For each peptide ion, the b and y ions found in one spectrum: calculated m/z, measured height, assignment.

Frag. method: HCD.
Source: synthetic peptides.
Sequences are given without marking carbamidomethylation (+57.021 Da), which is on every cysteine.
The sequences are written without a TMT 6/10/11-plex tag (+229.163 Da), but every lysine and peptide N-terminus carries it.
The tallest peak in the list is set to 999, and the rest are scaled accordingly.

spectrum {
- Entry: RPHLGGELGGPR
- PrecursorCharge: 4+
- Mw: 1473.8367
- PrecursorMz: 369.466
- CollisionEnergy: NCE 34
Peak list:
136.59(90) = y2++
165.10(40) = y3++
175.12(160) = y1+
193.61(20) = y4++
264.17(30) = b5+++
272.17(180) = y2+
283.17(20) = b6+++
310.70(170) = b3++
326.19(20) = b7+++
329.19(170) = y3+
367.24(60) = b4++
386.21(999) = y4+
395.75(180) = b5++
424.26(539) = b6++
488.78(819) = b7++
499.30(60) = y5+
620.38(10) = b3+
}

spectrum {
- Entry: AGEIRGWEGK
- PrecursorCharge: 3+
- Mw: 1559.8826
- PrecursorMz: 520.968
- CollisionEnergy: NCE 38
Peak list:
217.15(20) = y2++
301.21(150) = b1+
358.23(130) = b2+
376.28(160) = y1+
378.73(300) = b5++
407.24(40) = b6++
433.30(889) = y2+
481.27(30) = y6++
487.27(999) = b3+
500.28(30) = b7++
537.82(799) = y7++
562.34(500) = y3+
564.80(120) = b8++
593.31(20) = b9++
600.36(160) = b4+
630.85(80) = y9++
748.42(80) = y4+
805.44(240) = y5+
}

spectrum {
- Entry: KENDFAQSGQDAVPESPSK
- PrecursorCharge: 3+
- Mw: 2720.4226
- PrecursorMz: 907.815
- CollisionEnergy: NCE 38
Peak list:
280.68(40) = y3++
324.20(20) = y4++
358.74(30) = b2++
376.28(120) = y1+
415.76(20) = b3++
437.25(50) = y6++
463.31(60) = y2+
473.27(360) = b4++
546.81(100) = b5++
560.36(460) = y3+
582.33(160) = b6++
587.43(40) = b1+
646.36(310) = b7++
647.39(390) = y4+
689.87(140) = b8++
716.47(30) = b2+
718.38(120) = b9++
776.44(90) = y5+
782.41(130) = b10++
830.51(20) = b3+
839.93(999) = b11++
873.49(999) = y6+
875.44(370) = b12++
924.98(50) = b13++
945.54(120) = b4+
972.56(50) = y7+
1043.59(30) = y8+
1092.61(50) = b5+
1158.62(20) = y9+
1163.65(60) = b6+
1291.70(40) = b7+
1378.74(10) = b8+
1435.76(10) = b9+
1678.84(10) = b11+
}

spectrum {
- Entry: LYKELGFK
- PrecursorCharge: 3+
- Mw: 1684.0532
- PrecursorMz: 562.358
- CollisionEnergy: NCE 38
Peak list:
343.25(649) = b1+
376.28(480) = y1+
432.29(260) = b3++
496.81(899) = b4++
506.32(260) = b2+
523.34(310) = y2+
553.35(549) = b5++
580.37(999) = y3+
581.87(310) = b6++
590.38(350) = y6++
655.40(200) = b7++
671.91(929) = y7++
693.45(569) = y4+
822.49(260) = y5+
863.58(30) = b3+
992.62(40) = b4+
}